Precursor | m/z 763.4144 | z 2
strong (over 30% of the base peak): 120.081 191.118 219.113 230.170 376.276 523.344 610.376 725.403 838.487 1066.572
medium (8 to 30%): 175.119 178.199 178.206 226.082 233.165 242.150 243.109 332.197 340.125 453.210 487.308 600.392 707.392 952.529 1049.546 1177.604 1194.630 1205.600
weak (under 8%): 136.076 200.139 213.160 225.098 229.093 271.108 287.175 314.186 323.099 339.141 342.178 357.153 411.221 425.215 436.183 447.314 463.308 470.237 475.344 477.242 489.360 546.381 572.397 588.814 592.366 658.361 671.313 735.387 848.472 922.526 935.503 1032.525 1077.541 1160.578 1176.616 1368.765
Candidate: AFIQNNLDSFK[TMT6plex]
Confidence: 99%
Chemical formula: C67[13C]4H109N16[15N]O20; Calculated mass: 1524.8139 Da; Precursor error: +0.2 ppm; Bonds covered: 9 of 10; Neutral mass: 1524.814 Da; Order not shown by the fragments: A1-F2
Fragment ions: 120.081: immonium F; 191.118: a2; 219.113: b2; 229.093: internal NN; 230.170: intact tag; 242.150: internal IQ; 243.109: internal QN; 314.186: b3-H2O; 332.197: b3; 342.178: internal NNL; 357.153: internal QNN; 376.276: y1; 470.237: internal IQNN; 523.344: y2; 588.814: y8-H2O++; 592.366: y3-H2O; 610.376: y3; 671.313: b6-NH3; 707.392: y4-H2O; 725.403: y4; 838.487: y5; 935.503: y6-NH3; 952.529: y6; 1049.546: y7-NH3; 1066.572: y7; 1176.616: y8-H2O; 1177.604: y8-NH3; 1194.630: y8

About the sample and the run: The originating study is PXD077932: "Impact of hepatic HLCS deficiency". The origin of the sample is Mus musculus. The sample: run type: fraction series; material: liver; genotype: Hlcs floxed; time: 24 h fasted; tmt mix: eGFP-injected control and iCre-injected Hlcs liver knockout; fraction: 1. The peptides come from proteins digested with trypsin. The instrument was Orbitrap Fusion Lumos, and the fragmentation method was HCD.